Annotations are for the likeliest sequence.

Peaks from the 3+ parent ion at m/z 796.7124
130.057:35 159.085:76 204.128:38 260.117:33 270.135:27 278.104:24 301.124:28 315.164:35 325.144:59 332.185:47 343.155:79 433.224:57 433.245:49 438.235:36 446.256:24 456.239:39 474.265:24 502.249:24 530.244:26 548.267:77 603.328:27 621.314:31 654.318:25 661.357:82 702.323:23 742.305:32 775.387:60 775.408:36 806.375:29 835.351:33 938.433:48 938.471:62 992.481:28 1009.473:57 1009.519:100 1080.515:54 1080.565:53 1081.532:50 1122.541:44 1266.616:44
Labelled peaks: -
Call: no peptide assigned
Measured neutral mass: 2387.115 Da

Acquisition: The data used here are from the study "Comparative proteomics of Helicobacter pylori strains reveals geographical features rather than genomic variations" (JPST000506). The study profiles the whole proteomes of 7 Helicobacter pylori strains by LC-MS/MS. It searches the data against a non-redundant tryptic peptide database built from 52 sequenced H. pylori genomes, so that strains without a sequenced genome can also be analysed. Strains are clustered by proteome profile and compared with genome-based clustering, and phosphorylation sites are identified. Sample conditions: organism: Helicobacter pylori. Peptides were generated by digestion with trypsin.